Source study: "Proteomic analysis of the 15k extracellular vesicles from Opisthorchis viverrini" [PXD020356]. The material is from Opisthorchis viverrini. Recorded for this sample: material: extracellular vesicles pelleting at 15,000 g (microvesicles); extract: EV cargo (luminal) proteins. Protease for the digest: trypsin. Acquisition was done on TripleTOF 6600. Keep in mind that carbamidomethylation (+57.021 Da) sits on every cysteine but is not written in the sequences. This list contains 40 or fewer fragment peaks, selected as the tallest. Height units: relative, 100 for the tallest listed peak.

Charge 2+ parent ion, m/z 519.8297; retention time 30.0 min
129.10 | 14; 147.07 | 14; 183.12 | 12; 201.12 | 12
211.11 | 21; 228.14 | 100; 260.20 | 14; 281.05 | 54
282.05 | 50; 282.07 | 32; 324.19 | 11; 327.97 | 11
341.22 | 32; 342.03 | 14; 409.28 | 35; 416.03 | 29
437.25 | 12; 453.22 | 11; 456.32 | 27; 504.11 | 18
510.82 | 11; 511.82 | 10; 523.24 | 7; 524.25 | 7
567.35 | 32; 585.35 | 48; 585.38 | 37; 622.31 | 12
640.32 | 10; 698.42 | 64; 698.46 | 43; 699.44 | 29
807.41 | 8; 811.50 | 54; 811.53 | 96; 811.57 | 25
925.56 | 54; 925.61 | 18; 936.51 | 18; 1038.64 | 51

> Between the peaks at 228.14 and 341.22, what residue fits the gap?
Measured gap 113.08 versus residue mass 113.08: a match to leucine or isoleucine (L/I).

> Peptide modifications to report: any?
Modifications to report: none.

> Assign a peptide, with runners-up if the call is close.
INLLEPVIK
Est. probability: 0.99

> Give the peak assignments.
y1-H2O 129.10
b2-NH3 211.11
b2 228.14
y2 260.20
b3-NH3 324.19
b3 341.22
y4 456.32
prec-H2O²⁺ 510.82
y5-H2O 567.35
y5 585.35
y7 811.53
y8 925.56

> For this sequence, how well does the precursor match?
Theoretical m/z = 519.8315, thus error = -3.5 ppm.

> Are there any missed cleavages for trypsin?
The peptide contains none.

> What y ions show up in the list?
y2, y4, y5, y7 and y8.